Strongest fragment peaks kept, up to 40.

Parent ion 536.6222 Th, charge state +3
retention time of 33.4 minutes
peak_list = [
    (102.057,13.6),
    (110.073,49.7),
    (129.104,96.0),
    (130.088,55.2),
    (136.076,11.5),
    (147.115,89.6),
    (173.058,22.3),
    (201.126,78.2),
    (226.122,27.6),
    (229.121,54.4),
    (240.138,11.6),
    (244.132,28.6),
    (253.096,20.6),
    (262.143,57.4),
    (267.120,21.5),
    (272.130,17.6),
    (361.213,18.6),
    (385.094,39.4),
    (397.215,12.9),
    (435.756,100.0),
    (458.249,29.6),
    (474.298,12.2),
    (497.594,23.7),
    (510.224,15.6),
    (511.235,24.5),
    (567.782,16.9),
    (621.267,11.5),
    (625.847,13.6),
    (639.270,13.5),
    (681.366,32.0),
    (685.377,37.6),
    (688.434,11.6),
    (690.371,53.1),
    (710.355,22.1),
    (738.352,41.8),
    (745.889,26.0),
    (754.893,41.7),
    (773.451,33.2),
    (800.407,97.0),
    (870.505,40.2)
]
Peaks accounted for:
ion	m/z
y1 +K	147.115
y2 +D	262.143
y3 +V	361.213
y4 +L	474.298
y7 +GEL	773.451
y8 +P	870.505
y8++	435.756
y11++ +KDH	625.847
y12++ +E	690.371
y13++ +E	754.893
b2 +VE	229.121
b6	738.352
b9++ +PGE	511.235
b10++ +L	567.782
y1-H2O	129.104
y1-NH3	130.088
y2-H2O	244.132
y12-H2O++	681.366
y13-H2O++	745.889
a2	201.126
a6	710.355
int. DH	253.096
int. PGEL	397.215
E immonium	102.057
H immonium	110.073
Peptide call: VEEKDHPGELLVDK (99%)
Modifications: none; Elemental formula: C70H114N18O25; Monoisotopic mass: 1606.8203 Da; Intensity explained: 72%; Backbone bonds with an ion: 10 of 13; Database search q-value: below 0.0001; Neutral mass: 1606.845 Da; Residues the ladder does not order: K4-H6, G8-E9

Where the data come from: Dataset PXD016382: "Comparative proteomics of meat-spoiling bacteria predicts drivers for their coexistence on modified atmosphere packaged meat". Recorded for this sample: material: bacterial cells; medium: meat simulation medium; time: exponential growth phase. For digestion, trypsin was used. The instrument in this experiment was Q Exactive HF-X; ions were fragmented by HCD.